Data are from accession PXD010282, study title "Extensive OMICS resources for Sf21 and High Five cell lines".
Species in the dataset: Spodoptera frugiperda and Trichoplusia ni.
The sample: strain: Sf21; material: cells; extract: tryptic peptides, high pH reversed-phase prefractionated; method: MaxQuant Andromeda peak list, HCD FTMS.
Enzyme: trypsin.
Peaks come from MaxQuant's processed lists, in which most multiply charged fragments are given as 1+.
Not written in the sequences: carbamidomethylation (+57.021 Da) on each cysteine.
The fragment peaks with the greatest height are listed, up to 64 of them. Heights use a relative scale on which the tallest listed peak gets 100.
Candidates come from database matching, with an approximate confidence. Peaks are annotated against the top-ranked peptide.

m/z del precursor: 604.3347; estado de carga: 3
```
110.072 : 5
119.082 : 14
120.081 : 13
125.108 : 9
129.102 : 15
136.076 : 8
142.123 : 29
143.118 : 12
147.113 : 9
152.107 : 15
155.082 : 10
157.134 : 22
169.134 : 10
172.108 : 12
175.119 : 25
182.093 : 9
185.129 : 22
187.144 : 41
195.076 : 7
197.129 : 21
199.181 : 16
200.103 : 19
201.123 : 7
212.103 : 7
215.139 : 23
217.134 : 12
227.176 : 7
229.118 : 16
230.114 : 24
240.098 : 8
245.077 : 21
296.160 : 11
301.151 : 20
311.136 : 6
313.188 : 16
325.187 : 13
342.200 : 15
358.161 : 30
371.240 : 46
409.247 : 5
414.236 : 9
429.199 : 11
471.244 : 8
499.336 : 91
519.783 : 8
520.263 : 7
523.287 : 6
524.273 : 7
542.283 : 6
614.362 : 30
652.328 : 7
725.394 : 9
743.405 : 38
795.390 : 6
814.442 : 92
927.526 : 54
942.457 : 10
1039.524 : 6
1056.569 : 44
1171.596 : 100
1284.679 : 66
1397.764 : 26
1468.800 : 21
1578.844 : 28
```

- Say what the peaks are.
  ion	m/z
y1 +R	175.119
y3 +PV	371.240
y4 +K	499.336
y5 +D	614.362
y6 +E	743.405
y7 +A	814.442
y8 +L	927.526
y9 +E	1056.569
y10 +D	1171.596
y11 +L	1284.679
y12 +L	1397.764
y13 +A	1468.800
b2 +LT	215.139
b4 +QA	414.236
y6-H2O	725.394
y9-H2O 2+	519.783
y14-H2O	1578.844
b2-H2O	197.129
b3-H2O	325.187
a2	187.144
internal AL-CO	157.134
internal QA-CO	172.108
internal AL	185.129
internal LL-CO	199.181
internal QA	200.103
internal LD-CO	201.123
internal TQ-H2O	212.103
internal LL	227.176
internal LD	229.118
internal TQ	230.114
internal DE	245.077
internal TQA	301.151
internal QAL	313.188
internal LLD	342.200
internal LDE	358.161
internal DELA	429.199
internal LLDE	471.244

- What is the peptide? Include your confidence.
  LTQALLDELAEDKPVR [secure]

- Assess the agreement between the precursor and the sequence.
  That is an error of -0.7 ppm, since the calculated m/z is 604.3352.

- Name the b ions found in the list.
  b2 and b4.

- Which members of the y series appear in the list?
  y1, y3, y4, y5, y6, y7, y8, y9, y10, y11, y12 and y13.

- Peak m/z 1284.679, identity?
  The annotation at m/z 1284.679 is y11, which stands for the last 11 residues (LDELAEDKPVR), charge 1+.